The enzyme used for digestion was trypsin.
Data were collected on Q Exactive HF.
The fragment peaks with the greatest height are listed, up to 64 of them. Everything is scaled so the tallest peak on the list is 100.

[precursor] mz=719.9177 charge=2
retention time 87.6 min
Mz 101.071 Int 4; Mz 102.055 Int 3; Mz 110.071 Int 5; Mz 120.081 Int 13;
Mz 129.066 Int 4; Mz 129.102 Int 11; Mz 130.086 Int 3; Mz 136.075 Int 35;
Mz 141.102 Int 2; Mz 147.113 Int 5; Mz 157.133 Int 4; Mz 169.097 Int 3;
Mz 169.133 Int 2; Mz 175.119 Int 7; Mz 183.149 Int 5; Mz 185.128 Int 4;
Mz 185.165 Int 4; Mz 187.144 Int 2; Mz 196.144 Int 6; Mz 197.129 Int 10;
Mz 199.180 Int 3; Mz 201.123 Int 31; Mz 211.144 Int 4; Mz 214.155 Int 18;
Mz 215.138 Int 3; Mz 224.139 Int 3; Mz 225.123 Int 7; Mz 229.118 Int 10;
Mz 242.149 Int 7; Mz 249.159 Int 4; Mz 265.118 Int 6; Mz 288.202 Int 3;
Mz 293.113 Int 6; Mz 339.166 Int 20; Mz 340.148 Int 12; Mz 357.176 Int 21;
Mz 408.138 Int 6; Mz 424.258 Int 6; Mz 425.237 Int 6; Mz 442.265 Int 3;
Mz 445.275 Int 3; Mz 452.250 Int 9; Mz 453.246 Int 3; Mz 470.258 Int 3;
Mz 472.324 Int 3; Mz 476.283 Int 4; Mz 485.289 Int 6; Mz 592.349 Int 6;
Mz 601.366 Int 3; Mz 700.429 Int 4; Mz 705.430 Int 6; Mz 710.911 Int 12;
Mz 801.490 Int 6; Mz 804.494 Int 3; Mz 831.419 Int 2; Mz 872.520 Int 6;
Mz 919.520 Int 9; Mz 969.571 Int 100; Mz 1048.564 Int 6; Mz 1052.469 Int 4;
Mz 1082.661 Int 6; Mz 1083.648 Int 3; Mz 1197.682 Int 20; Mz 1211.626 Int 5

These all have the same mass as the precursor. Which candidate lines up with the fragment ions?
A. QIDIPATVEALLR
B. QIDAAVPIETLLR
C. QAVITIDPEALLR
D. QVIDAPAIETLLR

Answer: A
Matches (b and y ions) = 13 for A, 6 for B, 4 for C and 2 for D.

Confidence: 99%
Fragment ions: y9 at 969.571, int. TV at 201.123, b3 at 357.176, b3-H2O at 339.166, y11 at 1197.682, a2 at 214.155, p-H2O++ at 710.911, b3-NH3 at 340.148, int. ID at 229.118, b4-H2O at 452.250, y1 at 175.119, b2 at 242.149, b2-NH3 at 225.123, y9++ at 485.289, y10 at 1082.661, y8 at 872.520, int. IP-CO at 183.149, int. AL-CO at 157.133, int. IP at 211.144, a1 at 101.071, y9-H2O++ at 476.283, y6 at 700.429, int. AL at 185.128, y4 at 472.324, b2-H2O at 224.139, int. PA at 169.097, a4 at 442.265, E immonium at 102.055, y5 at 601.366, b4 at 470.258, y2 at 288.202, int. PA-CO at 141.102